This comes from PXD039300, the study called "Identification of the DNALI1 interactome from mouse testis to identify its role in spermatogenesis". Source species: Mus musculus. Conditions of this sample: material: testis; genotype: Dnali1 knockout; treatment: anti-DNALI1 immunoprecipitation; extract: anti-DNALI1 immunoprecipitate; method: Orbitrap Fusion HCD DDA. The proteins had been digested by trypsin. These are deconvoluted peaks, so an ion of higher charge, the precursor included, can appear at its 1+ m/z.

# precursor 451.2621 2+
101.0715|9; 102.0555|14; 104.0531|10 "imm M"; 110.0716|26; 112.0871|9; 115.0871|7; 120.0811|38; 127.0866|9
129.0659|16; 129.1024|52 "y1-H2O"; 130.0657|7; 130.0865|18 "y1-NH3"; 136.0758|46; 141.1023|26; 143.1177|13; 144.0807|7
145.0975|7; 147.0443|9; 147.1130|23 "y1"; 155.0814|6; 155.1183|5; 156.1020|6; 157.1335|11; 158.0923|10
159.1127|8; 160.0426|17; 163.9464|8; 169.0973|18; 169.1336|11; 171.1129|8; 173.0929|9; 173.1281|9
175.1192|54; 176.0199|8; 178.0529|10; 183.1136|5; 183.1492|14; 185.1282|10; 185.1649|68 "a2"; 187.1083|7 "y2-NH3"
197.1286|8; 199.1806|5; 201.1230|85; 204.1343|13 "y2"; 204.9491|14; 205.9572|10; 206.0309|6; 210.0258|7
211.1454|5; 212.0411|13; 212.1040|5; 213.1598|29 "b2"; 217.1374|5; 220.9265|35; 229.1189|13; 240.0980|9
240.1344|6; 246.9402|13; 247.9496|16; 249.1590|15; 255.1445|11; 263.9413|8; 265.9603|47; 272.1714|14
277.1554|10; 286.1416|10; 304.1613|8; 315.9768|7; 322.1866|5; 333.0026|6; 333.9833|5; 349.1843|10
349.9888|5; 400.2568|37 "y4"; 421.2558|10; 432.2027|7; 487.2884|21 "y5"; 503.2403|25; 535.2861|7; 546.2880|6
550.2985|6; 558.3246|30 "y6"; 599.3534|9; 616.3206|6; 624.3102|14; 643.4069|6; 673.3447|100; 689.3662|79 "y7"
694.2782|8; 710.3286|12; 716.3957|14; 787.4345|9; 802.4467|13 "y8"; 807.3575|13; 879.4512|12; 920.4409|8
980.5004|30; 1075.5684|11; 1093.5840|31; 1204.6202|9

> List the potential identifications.
VLMASPVGK
Posterior probability: 99%

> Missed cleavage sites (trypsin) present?
Missed sites: 0.

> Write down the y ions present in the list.
y1, y2, y4, y5, y6, y7 and y8.